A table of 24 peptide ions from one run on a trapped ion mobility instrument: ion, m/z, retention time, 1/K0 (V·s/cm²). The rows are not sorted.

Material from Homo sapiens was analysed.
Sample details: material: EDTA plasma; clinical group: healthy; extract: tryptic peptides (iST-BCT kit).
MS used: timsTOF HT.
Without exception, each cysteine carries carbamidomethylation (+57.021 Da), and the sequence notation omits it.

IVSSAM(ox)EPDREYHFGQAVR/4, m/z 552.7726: 30.2 min, 1/K0 0.862
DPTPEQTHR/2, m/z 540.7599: 5.7 min, 1/K0 0.861
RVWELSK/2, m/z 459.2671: 22.1 min, 1/K0 0.841
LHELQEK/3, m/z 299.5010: 7.2 min, 1/K0 0.661
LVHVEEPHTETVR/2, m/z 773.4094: 20.8 min, 1/K0 1.043
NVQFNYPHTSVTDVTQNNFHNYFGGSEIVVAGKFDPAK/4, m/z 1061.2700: 50.1 min, 1/K0 1.234
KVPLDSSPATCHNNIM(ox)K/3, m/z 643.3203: 18.6 min, 1/K0 0.857
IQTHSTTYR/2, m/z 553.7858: 6.5 min, 1/K0 0.905
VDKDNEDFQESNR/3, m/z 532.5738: 9.0 min, 1/K0 0.784
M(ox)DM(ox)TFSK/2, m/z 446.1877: 8.1 min, 1/K0 0.804
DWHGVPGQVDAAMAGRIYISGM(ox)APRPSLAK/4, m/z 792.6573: 48.5 min, 1/K0 1.026
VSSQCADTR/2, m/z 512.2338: 5.3 min, 1/K0 0.838
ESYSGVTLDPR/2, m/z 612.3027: 33.1 min, 1/K0 0.946
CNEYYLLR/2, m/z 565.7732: 40.7 min, 1/K0 0.917
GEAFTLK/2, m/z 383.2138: 27.4 min, 1/K0 0.747
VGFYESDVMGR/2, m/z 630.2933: 43.2 min, 1/K0 0.942
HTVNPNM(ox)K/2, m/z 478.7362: 2.7 min, 1/K0 0.819
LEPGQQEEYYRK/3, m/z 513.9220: 16.5 min, 1/K0 0.769
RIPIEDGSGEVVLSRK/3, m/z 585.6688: 35.2 min, 1/K0 0.907
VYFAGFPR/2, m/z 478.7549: 47.0 min, 1/K0 0.827
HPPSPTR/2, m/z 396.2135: 5.0 min, 1/K0 0.789
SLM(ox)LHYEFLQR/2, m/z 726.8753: 47.3 min, 1/K0 1.034
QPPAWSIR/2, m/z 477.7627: 34.0 min, 1/K0 0.839
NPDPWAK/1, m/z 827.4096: 19.5 min, 1/K0 1.056